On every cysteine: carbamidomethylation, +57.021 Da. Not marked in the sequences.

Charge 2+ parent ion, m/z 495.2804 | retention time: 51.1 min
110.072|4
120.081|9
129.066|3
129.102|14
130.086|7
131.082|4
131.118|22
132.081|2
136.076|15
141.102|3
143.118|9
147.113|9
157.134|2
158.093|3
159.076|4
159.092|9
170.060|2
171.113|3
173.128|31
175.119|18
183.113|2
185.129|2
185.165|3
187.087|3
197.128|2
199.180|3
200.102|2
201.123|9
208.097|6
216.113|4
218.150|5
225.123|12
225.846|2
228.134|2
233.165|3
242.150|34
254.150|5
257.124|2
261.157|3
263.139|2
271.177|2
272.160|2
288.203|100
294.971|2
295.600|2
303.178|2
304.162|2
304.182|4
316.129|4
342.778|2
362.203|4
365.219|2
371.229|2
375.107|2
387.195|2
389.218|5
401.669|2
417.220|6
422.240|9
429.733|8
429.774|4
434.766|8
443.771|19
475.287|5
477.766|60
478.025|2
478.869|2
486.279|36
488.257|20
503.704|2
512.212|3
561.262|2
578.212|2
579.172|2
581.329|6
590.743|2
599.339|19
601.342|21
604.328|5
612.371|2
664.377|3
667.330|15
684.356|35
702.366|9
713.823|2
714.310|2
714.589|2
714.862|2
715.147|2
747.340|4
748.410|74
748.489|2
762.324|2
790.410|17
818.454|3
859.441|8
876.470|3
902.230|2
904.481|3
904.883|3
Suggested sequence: LQFLANQR 99%
Modifications: none; Theoretical neutral mass: 988.5454 Da; Bonds covered: 7 of 7; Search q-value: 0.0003; Protein match: ATP-dependent RNA helicase (A0A0F7SSI1); Location: 162-169; Taxon: Phaffia rhodozyma; Residues whose order the peaks leave open: none
Fragment annotation:
| m/z | ion |
|---|---|
| 175.119 | y1 +R |
| 303.178 | y2 +Q |
| 417.220 | y3 +N |
| 488.257 | y4 +A |
| 601.342 | y5 +L |
| 748.410 | y6 +F |
| 876.470 | y7 +Q |
| 242.150 | b2 +LQ |
| 389.218 | b3 +F |
| 158.093 | y1-NH3 |
| 859.441 | y7-NH3 |
| 225.123 | b2-NH3 |
| 486.279 | parent-H2O(2+) |
| 120.081 | imm. F |
Probable second peptide in the scan: TVWEISQK [z=2] - y1 147.113, b2 201.123, y3 362.203, y4 475.287, y5 604.328, y6 790.410

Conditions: Sample species: Phaffia rhodozyma. Experimental condition: strain: CBS 6938; genotype: wild type; material: cells; time: 12 h culture; extract: K-ε-GG ubiquitin remnant peptide enrichment. Digested with trypsin. Data were collected with HCD fragmentation on Q Exactive HF-X.